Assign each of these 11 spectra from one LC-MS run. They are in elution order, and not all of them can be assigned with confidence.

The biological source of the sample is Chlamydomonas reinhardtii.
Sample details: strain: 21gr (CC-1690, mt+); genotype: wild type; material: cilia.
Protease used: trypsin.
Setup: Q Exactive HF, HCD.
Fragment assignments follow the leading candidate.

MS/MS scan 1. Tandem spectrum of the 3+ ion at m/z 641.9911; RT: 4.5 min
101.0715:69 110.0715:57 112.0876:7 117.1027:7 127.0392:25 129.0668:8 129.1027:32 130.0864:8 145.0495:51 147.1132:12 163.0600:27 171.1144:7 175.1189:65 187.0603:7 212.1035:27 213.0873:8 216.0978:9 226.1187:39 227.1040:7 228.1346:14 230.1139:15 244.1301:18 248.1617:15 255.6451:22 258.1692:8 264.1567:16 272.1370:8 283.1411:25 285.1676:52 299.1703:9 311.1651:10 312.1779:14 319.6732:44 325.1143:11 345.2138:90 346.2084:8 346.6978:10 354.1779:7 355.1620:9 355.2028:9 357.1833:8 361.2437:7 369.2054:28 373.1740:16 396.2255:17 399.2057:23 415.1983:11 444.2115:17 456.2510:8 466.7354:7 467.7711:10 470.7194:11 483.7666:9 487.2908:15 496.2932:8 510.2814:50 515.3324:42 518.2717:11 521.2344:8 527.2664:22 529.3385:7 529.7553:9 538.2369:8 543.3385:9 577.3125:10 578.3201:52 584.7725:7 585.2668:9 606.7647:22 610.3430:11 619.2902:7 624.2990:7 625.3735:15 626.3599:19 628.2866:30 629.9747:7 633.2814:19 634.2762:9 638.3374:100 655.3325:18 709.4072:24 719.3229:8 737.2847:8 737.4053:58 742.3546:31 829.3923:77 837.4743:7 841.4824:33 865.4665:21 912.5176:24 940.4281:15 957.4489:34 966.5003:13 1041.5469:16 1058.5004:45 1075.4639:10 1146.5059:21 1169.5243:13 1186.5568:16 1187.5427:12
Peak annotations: 101.0715 imm(Q), 110.0715 imm(H), 112.0876 imm(R-NH3), 175.1189 y1+, 212.1035 int. QT-H2O, 216.0978 int. QS, 226.1187 int. QP, 228.1346 int. QV, 230.1139 int. QT, 255.6451 b4++, 285.1676 b2+, 312.1779 y2+, 319.6732 b5++, 354.1779 int. QPQ, 369.2054 b6++, 399.2057 y3+, 415.1983 y7++, 470.7194 y8-NH3++, 483.7666 b8++, 510.2814 b4+, 521.2344 y9-NH3++, 527.2664 y4+, 529.7553 y9++, 584.7725 y10-H2O++, 585.2668 y10-NH3++, 610.3430 a5+, 638.3374 b5+, 655.3325 y5+, 709.4072 a6+, 737.4053 b6+, 742.3546 y6+, 829.3923 y7+, 837.4743 a7+, 865.4665 b7+, 940.4281 y8-NH3+, 957.4489 y8+, 966.5003 b8+, 1058.5004 y9+, 1169.5243 y10-NH3+, 1186.5568 y10+
Candidates, best first:
1. RQPQQVQTQSSQQSHR as its M+1 isotope: very strong, 99%

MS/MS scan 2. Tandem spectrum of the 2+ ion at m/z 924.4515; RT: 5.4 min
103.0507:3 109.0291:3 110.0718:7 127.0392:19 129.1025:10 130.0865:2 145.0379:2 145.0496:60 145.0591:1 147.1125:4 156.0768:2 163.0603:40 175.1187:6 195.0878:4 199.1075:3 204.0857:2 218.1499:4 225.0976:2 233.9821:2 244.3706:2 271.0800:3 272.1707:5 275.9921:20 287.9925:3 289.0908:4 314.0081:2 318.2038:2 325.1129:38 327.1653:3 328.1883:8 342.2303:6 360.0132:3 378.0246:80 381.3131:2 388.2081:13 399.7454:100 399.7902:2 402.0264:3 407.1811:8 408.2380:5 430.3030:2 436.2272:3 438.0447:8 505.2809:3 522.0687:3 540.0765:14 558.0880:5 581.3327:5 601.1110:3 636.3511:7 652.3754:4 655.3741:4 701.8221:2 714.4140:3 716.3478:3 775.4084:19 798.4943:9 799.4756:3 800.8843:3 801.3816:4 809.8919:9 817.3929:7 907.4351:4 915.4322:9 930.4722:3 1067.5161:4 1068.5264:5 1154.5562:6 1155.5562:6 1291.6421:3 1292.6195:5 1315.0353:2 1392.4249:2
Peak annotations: 110.0718 imm(H), 175.1187 y1+, 327.1653 b4+, 701.8221 y12-NH3++, 716.3478 y6+, 800.8843 y14-NH3++, 801.3816 y14-NH3++ M+1, 817.3929 y7+, 915.4322 p-NH3++, 930.4722 y8+, 1067.5161 y9+, 1068.5264 y9+ M+1, 1154.5562 y10+, 1155.5562 y10+ M+1, 1291.6421 y11+
Candidates, best first:
1. ASAPTQHSHLTNQGQNR as its M+1 isotope: moderate, 75%

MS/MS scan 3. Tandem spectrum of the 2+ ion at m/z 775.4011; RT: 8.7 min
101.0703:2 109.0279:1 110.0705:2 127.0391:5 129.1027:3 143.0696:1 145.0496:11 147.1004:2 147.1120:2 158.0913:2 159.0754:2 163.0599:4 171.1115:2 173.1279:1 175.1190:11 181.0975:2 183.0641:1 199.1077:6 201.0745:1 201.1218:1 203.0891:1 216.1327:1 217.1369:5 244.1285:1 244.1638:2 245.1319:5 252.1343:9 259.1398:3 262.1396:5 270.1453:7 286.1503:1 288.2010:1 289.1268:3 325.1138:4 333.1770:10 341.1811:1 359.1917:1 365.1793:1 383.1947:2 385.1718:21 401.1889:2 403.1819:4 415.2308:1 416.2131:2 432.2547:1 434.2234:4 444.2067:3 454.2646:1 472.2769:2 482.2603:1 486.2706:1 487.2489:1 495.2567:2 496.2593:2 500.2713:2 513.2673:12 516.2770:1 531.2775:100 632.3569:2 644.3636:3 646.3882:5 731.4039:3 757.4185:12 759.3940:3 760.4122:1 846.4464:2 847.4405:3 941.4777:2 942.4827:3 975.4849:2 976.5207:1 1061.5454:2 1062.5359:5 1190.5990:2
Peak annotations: none made
Candidates, best first: no peptide assigned

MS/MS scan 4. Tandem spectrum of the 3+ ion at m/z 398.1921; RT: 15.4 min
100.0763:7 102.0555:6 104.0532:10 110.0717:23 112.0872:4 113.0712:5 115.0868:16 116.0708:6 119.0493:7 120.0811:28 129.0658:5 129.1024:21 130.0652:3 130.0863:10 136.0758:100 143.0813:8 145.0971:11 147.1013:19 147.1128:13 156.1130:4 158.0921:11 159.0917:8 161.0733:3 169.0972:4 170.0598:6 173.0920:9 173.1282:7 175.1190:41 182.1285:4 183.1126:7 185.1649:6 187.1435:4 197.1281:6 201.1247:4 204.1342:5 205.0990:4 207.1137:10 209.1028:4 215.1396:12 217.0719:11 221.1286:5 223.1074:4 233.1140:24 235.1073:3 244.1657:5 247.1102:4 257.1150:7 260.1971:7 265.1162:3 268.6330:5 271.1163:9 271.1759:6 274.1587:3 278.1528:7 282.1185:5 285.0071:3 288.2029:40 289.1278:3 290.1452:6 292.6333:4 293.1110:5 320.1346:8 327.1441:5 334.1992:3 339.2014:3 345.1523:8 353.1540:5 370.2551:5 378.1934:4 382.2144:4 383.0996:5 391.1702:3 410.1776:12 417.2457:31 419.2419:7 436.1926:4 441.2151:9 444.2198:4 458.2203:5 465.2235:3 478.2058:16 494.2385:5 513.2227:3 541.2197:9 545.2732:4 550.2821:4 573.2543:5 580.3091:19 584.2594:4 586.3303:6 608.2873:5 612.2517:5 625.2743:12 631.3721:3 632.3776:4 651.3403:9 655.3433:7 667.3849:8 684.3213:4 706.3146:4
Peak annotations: 102.0555 imm(E), 104.0532 imm(M), 110.0717 imm(H), 112.0872 imm(R-NH3), 136.0758 imm(Y), 158.0921 y1-NH3+, 175.1190 y1+, 271.1163 b6++, 271.1759 y2-NH3+, 282.1185 b3+, 288.2029 y2+, 353.1540 b4+, 410.1776 b5+, 417.2457 y3+, 513.2227 a6+, 541.2197 b6+, 580.3091 y4+, 584.2594 a7+, 612.2517 b7+, 651.3403 y5+
Candidates, best first:
1. SGHAGMAYEIR as its M+1 isotope: very strong, 99%

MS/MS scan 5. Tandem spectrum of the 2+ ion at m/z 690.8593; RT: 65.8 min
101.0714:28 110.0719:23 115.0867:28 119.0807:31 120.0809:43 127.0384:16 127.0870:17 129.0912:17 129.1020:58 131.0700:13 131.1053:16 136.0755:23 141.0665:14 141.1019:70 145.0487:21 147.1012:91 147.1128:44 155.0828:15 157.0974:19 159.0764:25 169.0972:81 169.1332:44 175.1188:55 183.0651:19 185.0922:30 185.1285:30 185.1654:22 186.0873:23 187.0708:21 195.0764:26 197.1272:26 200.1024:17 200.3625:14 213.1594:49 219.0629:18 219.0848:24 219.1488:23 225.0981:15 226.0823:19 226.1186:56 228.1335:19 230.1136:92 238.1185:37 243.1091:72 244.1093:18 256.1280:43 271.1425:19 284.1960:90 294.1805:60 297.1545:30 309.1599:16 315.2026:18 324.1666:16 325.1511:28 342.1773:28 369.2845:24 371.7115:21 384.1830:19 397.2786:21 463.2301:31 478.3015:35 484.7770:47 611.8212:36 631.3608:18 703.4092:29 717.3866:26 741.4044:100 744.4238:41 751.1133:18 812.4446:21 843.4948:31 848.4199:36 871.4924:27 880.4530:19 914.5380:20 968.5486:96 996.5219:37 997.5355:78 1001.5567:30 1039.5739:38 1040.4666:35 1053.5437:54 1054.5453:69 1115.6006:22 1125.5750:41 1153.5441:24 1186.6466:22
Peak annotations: 141.0665 b2-H2O+, 159.0764 b2+, 175.1188 y1+, 228.1335 a3+, 238.1185 b3-H2O+, 256.1280 b3+, 309.1599 b4-H2O+, 384.1830 b5+, 463.2301 b6-H2O+, 741.4044 y7+, 812.4446 y8+, 996.5219 y10+, 1053.5437 y11+, 1054.5453 y11+ M+1
Candidates, best first:
1. ASPAGPSAPALGPMR as its M+1 isotope: very strong, 99%

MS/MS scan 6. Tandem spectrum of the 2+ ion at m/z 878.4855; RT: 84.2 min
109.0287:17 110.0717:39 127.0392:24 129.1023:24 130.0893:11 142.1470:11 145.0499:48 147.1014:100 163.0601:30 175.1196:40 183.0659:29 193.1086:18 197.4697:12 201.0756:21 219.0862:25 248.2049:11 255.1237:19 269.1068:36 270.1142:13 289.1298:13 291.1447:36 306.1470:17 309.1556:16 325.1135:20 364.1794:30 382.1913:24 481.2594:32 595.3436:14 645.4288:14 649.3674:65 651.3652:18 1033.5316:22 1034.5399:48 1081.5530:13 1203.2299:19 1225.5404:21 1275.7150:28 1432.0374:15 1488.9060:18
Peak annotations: 110.0717 imm(H), 175.1196 y1+, 269.1068 b2+, 364.1794 b3-H2O+, 382.1913 b3+, 481.2594 b4+, 649.3674 y5+, 1033.5316 y9+, 1034.5399 y9+ M+1
Candidates, best first:
1. HMLVLKPATDPTYLR as its M+1 isotope: strong, 90%

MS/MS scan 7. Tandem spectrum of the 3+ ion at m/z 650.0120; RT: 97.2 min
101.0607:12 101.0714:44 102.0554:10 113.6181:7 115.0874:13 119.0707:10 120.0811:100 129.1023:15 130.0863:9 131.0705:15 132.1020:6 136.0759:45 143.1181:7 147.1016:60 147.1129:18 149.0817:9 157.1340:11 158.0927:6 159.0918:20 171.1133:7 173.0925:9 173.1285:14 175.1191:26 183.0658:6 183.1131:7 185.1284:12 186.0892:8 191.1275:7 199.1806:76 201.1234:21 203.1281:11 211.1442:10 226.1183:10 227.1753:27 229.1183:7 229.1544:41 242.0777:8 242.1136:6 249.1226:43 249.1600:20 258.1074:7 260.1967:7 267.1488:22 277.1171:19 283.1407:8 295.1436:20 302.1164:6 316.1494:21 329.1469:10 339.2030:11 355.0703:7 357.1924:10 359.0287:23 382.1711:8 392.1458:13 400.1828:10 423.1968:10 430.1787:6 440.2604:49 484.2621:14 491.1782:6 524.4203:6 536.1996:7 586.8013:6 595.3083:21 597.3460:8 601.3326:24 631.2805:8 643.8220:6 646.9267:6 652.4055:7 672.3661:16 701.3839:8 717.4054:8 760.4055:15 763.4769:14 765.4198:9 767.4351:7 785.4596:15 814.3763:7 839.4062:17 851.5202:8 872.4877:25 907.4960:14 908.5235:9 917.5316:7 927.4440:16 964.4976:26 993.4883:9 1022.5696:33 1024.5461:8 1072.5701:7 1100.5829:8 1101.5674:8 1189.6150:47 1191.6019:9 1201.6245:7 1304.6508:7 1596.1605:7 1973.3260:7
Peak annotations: 101.0714 imm(Q), 120.0811 imm(F), 136.0759 imm(Y), 158.0927 y1-NH3+, 175.1191 y1+, 199.1806 a2+, 227.1753 b2+, 283.1407 int. ANP, 484.2621 y4+, 586.8013 y10-NH3++, 595.3083 y10++, 597.3460 y5+, 643.8220 y11-NH3++, 760.4055 y6+, 964.4976 y8+, 1189.6150 y10+
Candidates, best first:
1. LLSSTAANPQGFYIATHR as its M+1 isotope: strong, 90%

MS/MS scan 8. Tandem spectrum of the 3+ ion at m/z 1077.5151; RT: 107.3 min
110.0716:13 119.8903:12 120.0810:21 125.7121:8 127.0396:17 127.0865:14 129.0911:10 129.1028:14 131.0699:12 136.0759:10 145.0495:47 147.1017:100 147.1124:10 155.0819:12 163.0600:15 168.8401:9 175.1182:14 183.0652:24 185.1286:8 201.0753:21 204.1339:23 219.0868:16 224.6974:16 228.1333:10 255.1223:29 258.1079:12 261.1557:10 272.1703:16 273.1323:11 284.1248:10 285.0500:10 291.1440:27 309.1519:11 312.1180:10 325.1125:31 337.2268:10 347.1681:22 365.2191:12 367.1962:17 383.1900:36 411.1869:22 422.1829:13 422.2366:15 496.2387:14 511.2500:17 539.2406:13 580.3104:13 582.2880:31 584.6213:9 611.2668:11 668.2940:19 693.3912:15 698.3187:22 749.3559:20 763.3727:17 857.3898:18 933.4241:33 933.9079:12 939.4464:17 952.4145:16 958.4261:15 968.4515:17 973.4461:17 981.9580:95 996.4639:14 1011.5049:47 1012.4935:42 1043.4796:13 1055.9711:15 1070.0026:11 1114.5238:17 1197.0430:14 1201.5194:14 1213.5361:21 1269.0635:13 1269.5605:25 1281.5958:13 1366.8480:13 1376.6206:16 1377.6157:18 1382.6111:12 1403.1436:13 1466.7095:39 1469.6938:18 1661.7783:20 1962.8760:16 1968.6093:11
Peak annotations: 110.0716 imm(H), 120.0810 imm(F), 136.0759 imm(Y), 175.1182 y1+, 228.1333 int. GIG, 272.1703 y2+, 284.1248 int. PDA, 309.1519 int. GPPG, 365.2191 int. PPGI, 422.2366 int. PPGIG, 580.3104 b7+, 693.3912 b8+, 933.4241 y18++, 973.4461 y19-NH3++, 981.9580 y19++, 1011.5049 y10+, 1197.0430 y23++, 1213.5361 y12+, 1269.0635 y25++, 1269.5605 y25++ M+1, 1376.6206 y13+, 1377.6157 y13+ M+1, 1962.8760 y19+
Candidates, best first:
1. LSAGPPGIGSPDAFPPPSAHYSDGPTGGQQNPR as its M+1 isotope: strong, 90%

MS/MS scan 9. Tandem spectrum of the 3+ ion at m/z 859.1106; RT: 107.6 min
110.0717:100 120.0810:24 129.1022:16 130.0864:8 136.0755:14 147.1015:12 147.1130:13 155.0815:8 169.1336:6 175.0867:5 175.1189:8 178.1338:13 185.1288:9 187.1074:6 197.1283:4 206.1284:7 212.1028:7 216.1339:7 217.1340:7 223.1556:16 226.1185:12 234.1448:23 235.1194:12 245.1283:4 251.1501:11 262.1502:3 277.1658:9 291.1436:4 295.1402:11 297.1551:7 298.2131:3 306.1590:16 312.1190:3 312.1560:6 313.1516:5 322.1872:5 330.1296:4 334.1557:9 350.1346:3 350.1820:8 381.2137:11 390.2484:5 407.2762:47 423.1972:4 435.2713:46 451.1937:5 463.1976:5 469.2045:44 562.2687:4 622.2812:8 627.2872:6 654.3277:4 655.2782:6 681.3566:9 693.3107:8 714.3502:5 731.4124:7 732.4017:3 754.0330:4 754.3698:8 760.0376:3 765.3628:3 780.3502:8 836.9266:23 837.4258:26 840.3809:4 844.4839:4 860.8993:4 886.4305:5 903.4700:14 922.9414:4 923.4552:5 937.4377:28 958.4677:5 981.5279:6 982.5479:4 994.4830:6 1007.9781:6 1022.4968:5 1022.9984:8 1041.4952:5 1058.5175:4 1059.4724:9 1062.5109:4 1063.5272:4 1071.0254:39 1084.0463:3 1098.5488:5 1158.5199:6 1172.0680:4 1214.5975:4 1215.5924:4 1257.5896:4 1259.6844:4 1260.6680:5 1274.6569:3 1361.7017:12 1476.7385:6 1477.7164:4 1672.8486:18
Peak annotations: 110.0717 imm(H), 120.0810 imm(F), 129.1022 y1-H2O+, 130.0864 y1-NH3+, 147.1130 y1+, 155.0815 int. PG, 169.1336 int. PV-CO, 185.1288 b2+, 197.1283 int. PV, 212.1028 int. GGP, 216.1339 y2-H2O+, 223.1556 int. LH-CO, 226.1185 int. PGA, 234.1448 y2+, 235.1194 int. HP, 251.1501 int. LH, 297.1551 int. PGAA, 298.2131 b3+, 312.1560 int. DPV, 322.1872 int. ALH, 381.2137 y3+, 407.2762 a4+, 435.2713 b4+, 469.2045 int. PGAAGD, 654.3277 y5+, 681.3566 y13++, 731.4124 b8+, 760.0376 y23+++, 836.9266 y16++, 837.4258 y16++ M+1, 903.4700 b10+, 922.9414 y18++, 958.4677 y19++, 1022.4968 y21++, 1022.9984 y21++ M+1, 1062.5109 y22-NH3++, 1071.0254 y22++, 1274.6569 y12+, 1361.7017 y13+, 1476.7385 y14+, 1672.8486 y16+
Candidates, best first:
1. LALHPGAAGDPVDSGGGPRPVC(+57.02)LFSK: very strong, 99%

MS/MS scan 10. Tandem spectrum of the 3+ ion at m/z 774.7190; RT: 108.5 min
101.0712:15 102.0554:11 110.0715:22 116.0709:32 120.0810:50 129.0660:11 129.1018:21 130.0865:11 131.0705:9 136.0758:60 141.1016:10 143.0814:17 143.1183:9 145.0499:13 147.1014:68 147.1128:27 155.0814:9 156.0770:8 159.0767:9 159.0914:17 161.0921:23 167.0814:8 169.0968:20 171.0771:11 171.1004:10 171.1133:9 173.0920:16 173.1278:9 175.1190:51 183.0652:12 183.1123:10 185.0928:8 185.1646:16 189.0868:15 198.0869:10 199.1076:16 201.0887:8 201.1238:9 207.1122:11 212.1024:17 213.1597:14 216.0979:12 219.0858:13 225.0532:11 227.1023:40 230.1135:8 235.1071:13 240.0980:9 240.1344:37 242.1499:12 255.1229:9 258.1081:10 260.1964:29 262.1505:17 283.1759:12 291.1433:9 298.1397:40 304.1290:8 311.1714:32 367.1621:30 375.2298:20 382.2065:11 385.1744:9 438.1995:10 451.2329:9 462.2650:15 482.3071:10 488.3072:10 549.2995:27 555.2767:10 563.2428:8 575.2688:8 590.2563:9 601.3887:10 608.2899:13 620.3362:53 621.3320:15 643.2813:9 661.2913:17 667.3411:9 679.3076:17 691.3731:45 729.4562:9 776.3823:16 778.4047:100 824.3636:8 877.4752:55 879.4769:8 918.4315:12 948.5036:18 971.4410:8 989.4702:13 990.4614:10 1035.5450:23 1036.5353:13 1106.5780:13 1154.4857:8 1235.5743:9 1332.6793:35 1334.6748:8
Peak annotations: 101.0712 a2+, 102.0554 imm(E), 120.0810 imm(F), 129.0660 b2+, 175.1190 y1+, 198.0869 b3-H2O+, 212.1024 int. SAA-H2O, 216.0979 b3+, 230.1135 int. SAA, 240.1344 int. AAP, 298.1397 int. APE, 311.1714 int. AAPA, 385.1744 int. PEAS, 462.2650 y4+, 549.2995 y5+, 555.2767 int. PEASAV, 590.2563 b7-H2O+, 620.3362 y6+, 661.2913 b8-H2O+, 679.3076 b8+, 691.3731 y7+, 778.4047 y8+, 877.4752 y9+, 918.4315 b11+, 948.5036 y10+, 989.4702 b12+, 1035.5450 y11+, 1106.5780 y12+, 1332.6793 y14+
Candidates, best first:
1. GASFSSAAPAAAPEASAVSAASSSLR as its M+1 isotope: very strong, 99%

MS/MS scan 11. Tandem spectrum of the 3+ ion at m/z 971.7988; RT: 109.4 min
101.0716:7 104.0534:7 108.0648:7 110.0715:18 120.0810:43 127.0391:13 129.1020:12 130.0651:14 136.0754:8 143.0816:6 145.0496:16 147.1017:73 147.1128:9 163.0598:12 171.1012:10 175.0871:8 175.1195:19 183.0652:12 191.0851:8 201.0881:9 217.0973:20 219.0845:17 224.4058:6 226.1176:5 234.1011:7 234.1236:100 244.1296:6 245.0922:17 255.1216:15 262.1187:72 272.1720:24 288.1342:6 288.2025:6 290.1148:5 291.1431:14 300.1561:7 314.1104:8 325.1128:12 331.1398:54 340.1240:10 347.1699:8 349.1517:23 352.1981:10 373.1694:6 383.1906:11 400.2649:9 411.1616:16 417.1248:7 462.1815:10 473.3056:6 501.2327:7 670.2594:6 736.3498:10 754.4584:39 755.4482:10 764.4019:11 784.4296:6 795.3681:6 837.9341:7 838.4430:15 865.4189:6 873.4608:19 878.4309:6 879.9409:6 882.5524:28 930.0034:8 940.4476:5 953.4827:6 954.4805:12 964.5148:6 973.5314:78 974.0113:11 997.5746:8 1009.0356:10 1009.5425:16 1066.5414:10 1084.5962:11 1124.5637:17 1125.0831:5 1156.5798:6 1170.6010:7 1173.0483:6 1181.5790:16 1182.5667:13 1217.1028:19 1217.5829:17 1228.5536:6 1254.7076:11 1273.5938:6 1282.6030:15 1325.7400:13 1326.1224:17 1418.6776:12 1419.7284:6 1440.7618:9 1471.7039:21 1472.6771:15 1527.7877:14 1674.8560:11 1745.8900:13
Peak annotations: 104.0534 imm(M), 120.0810 imm(F), 175.1195 y1+, 234.1236 a2+, 244.1296 int. DK, 245.0922 b2-NH3+, 262.1187 b2+, 272.1720 y2+, 290.1148 int. SMA, 331.1398 b3-H2O+, 349.1517 b3+, 373.1694 int. GLSD, 400.2649 y3+, 417.1248 int. ADDD, 462.1815 b4-H2O+, 754.4584 y7+, 764.4019 y15++, 837.9341 y16++, 838.4430 y16++ M+1, 873.4608 y17++, 882.5524 y8+, 930.0034 y18++, 964.5148 y19-H2O++, 973.5314 y19++, 997.5746 y9+, 1009.0356 y20++, 1009.5425 y20++ M+1, 1066.5414 y21++, 1084.5962 y10+, 1173.0483 y23-NH3++, 1181.5790 y23++, 1217.1028 y24++, 1254.7076 y12+, 1273.5938 y25-H2O++, 1282.6030 y25++, 1325.7400 y13+, 1326.1224 y26++, 1440.7618 y14+, 1527.7877 y15+, 1674.8560 y16+, 1745.8900 y17+
Candidates, best first:
1. NFSMADDDASIAFSDAGLSDKPASVKPR as its M+1 isotope: very strong, 99%